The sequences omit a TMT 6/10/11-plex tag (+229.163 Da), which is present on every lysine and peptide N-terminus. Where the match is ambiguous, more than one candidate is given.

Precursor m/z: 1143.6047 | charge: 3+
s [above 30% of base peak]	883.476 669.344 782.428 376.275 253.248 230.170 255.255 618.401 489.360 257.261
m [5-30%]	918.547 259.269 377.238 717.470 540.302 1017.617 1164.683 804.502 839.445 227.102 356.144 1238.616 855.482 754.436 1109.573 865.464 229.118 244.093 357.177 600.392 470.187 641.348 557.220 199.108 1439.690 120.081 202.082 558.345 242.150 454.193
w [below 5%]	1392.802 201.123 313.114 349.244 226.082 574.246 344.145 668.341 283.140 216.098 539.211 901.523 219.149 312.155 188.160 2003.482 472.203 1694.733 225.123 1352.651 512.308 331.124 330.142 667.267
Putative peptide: FYEITPEENSQLQDLDIFVNSVEIK
Reliability: 0.99
PTMs: only the fixed ones
Calculated mass: 3427.7805 Da
Precursor mass error: +3.4 ppm
Share of listed intensity explained: 79%
Cleavages seen: 18 of 24
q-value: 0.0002
Source protein: Cupin type-1 domain-containing protein (KIW84_056028, A0A9D4X1R0)
Position in protein: 270-294
Protein's organism: Pisum sativum
Residues the ladder does not order: P6-E7, Q11-L15, D16-I17
Fragment assignments:
120.081 → immonium F
199.108 → int. TP
201.123 → int. DL-CO
202.082 → int. NS
216.098 → int. SQ
226.082 → int. EN-H2O
227.102 → int. PE
229.118 → int. DL
230.170 → intact tag
242.150 → int. QL
244.093 → int. EN
313.114 → int. ENS-H2O
330.142 → int. NSQ
331.124 → int. ENS
344.145 → int. DLD
349.244 → a1+
356.144 → int. PEE
357.177 → int. LQD
376.275 → y1+
377.238 → b1+
470.187 → int. PEEN
472.203 → int. QDLD
489.360 → y2+
512.308 → a2+
540.302 → b2+
557.220 → int. PEENS
600.392 → y3-H2O+
618.401 → y3+
641.348 → a3+
669.344 → b3+
717.470 → y4+
754.436 → a4+
782.428 → b4+
804.502 → y5+
855.482 → a5+
865.464 → b5-H2O+
883.476 → b5+
901.523 → y6-NH3+
918.547 → y6+
1017.617 → y7+
1109.573 → b7+
1164.683 → y8+
1238.616 → b8+
1352.651 → b9+
1392.802 → y10+
1439.690 → b10+

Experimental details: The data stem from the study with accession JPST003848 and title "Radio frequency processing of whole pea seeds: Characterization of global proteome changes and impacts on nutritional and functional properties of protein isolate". Species: Lathyrus oleraceus subsp. oleraceus. Experimental condition: material: seed protein isolate. Proteins were proteolysed with trypsin. Measurements were performed with Q Exactive as the instrument.